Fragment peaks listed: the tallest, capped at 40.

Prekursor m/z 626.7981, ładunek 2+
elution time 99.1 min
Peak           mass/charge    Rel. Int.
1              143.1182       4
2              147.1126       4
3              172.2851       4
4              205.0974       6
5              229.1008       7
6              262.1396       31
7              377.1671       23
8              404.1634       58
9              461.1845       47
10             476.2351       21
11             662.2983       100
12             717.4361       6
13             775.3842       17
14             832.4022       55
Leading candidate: C[+57.0215]LFGLGEVDDK (prob. 99%)
PTMs: carbamidomethylation on C1 | Chemical formula: C54H85N13O19S | Share of listed intensity explained: 67% | Bond coverage: 7 of 10 | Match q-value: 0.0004 | Source protein: Kelch-like protein 41 (Klhl41, A2AUC9) | Location: 389-399 | Organism: Mus musculus | Measured neutral mass: 1251.582 Da | Residues the ladder does not order: C1-F3, G6-E7
Fragment matches:
- 147.1126: y1
- 205.0974: int(FG)
- 262.1396: y2
- 377.1671: y3
- 476.2351: y4
- 662.2983: y6
- 775.3842: y7
- 832.4022: y8

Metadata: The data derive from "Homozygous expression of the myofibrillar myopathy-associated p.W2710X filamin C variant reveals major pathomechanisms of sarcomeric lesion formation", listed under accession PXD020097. The sample derives from Mus musculus. Sample conditions: material: soleus muscle fiber sarcoplasm, laser-microdissected; extract: tryptic digest. Peptides were produced with trypsin as the protease. The mass spectrometer was Q Exactive.